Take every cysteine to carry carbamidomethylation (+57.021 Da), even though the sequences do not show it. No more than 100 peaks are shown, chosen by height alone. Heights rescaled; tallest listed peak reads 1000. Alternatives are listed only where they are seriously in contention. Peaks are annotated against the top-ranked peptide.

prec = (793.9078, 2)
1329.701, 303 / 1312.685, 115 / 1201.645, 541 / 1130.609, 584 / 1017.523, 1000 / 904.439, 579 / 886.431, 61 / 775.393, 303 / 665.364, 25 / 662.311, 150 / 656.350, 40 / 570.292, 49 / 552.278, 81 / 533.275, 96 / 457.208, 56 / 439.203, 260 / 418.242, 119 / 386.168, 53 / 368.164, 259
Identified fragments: 418.242 is y4, 533.275 is y5, 662.311 is y6, 775.393 is y7, 904.439 is y8, 1017.523 is y9, 1130.609 is y10, 1201.645 is y11, 1329.701 is y12, 386.168 is b3, 457.208 is b4, 570.292 is b5, 886.431 is y8-H2O, 1312.685 is y12-NH3, 656.350 is y12-H2O 2+, 552.278 is b5-H2O
Best candidate: EQQALLELEDTAAR (99%)
Elemental formula: C66H111N19O26; Calculated mass: 1585.7948 Da; Share of listed intensity explained: 88%; Cleavages seen: 9 of 13; Residues the ladder does not order: E1-Q2, T11-R14

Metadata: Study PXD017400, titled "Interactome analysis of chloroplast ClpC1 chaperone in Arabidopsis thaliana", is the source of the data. Material from Arabidopsis thaliana was analysed. Experimental condition: material: rosette leaf, StrepTactin affinity eluate. Digest: trypsin. Source instrument: Q Exactive.